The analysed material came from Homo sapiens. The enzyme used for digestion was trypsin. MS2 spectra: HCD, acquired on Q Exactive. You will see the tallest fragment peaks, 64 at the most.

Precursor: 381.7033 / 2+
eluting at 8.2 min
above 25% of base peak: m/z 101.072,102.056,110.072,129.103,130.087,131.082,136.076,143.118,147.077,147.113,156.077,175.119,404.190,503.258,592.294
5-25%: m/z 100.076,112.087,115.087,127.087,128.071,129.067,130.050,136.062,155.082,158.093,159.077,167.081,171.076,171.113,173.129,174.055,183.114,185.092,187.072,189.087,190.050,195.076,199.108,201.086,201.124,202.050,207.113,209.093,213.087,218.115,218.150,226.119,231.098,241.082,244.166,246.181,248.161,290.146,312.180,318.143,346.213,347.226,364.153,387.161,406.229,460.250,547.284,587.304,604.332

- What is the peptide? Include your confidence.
  SAQETVK [85%]

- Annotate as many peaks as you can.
  101.07 -> immonium Q, 102.06 -> immonium E, 129.10 -> y1-H2O, 130.09 -> y1-NH3, 131.08 -> a2, 147.11 -> y1, 159.08 -> b2, 246.18 -> y2, 347.23 -> y3, 587.30 -> y5-NH3, 604.33 -> y5

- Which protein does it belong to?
  WASH complex subunit 2A (WASHC2A, Q641Q2), residues 772 to 778; it is shared, with other genes numbering 1.